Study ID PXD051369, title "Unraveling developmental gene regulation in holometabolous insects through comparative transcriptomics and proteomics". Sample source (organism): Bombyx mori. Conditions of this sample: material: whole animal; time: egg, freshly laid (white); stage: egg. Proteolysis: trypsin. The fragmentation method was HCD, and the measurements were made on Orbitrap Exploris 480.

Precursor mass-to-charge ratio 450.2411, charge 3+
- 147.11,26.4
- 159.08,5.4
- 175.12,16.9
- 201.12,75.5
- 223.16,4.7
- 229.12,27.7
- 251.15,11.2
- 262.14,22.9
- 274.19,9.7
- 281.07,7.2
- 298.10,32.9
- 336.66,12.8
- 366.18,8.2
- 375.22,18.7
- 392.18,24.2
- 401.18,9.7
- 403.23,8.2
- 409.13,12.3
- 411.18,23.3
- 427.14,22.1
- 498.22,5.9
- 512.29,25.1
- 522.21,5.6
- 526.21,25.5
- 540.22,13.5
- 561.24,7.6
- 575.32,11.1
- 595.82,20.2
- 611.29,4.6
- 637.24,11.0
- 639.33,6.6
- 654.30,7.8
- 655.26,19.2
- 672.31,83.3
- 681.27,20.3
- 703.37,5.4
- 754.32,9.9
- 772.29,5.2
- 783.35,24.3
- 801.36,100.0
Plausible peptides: {"ASPRPHQSEIAR": 0.90}
Mods: none; Chemical formula: C56H93N21O18; Precursor mass error: +0.5 ppm; Matched intensity: 8%; Bonds covered: 5 of 11; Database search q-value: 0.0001; Protein match: Dynein light intermediate chain (A0A8R2MBB8); Position in protein: 383-394; Protein's organism: Bombyx mori
Peaks accounted for: [(595.82, "y10^2"), (175.12, "y1"), (575.32, "y5"), (639.33, "y11^2"), (159.08, "b2"), (703.37, "y6")]
Probably co-isolated: VEC[Carbamidomethyl]HLDK, 2+, precursor 450.72. Ions: y1 147.11, b2 229.12, y2 262.14, y3 375.22, b4 526.21, y5 672.31, b6 754.32, y6 801.36